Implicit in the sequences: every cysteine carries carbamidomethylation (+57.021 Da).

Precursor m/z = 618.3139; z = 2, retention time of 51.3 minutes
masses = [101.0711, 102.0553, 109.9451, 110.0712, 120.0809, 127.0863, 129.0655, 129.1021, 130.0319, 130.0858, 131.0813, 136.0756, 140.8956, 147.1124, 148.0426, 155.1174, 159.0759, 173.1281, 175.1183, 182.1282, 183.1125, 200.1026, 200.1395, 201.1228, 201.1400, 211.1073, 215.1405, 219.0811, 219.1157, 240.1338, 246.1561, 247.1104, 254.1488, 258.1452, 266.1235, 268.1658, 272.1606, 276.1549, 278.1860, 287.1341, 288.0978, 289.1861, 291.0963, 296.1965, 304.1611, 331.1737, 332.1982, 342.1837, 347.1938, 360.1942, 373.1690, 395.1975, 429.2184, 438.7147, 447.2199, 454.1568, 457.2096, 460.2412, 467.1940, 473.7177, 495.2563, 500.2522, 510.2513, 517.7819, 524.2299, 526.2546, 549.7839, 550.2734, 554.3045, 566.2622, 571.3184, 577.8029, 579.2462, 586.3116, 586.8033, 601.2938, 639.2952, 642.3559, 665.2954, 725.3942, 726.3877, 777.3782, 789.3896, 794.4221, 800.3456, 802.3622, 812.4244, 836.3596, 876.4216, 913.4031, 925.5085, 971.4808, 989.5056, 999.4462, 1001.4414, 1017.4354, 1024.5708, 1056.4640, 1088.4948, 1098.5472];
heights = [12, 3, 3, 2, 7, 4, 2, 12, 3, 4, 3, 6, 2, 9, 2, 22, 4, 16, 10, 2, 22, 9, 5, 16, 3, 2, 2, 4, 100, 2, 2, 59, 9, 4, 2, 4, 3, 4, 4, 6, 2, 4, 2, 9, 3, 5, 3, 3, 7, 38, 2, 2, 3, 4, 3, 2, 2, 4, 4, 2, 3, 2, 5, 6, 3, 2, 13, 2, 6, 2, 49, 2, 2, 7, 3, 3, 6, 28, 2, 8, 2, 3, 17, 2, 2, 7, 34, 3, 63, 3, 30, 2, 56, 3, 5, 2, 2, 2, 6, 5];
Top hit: M[Oxidation]VLSM[Oxidation]APGLER (high, 90%)
Modified residues: oxidation on M1 and oxidation on M5
Precursor mass error: +6.7 ppm
Cleavages seen: 7 of 10
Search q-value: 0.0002
Taxon: Marchantia polymorpha
Assignments: {"Imm-E": 102.0553, "LS-CO internal": 173.1281, "y1": 175.1183, "b2-CH4SO": 183.1125, "LS internal": 201.1228, "M[Oxidation]A internal": 219.0811, "a2": 219.1157, "b2": 247.1104, "PGL internal": 268.1658, "y2-NH3": 287.1341, "b3-CH4SO": 296.1965, "y2": 304.1611, "a3": 332.1982, "b3-H2O": 342.1837, "b3": 360.1942, "y7++": 395.1975, "b4-H2O": 429.2184, "y8++": 438.7147, "y9++": 495.2563, "y5": 571.3184, "p-CH4SO++": 586.3116, "y6": 642.3559, "b6": 665.2954, "y7-CH4SO": 725.3942, "y7": 789.3896, "y8-CH4SO": 812.4244, "y8": 876.4216, "y9-CH4SO": 925.5085, "y9": 989.5056, "y10-CH4SO": 1024.5708}

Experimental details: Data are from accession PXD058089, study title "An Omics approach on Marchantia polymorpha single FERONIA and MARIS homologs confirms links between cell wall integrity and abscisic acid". Derived from Marchantia polymorpha. Experimental condition: run type: fraction series; material: thallus with rhizoids; pooled conditions: Tak-1, Tak-2, Mpfer-1, Mpmri-1; extract: strong cation exchange fractionation; fraction: SCX fraction 6. The sample was digested using trypsin. Fragmentation: HCD; instrument: Q Exactive Plus.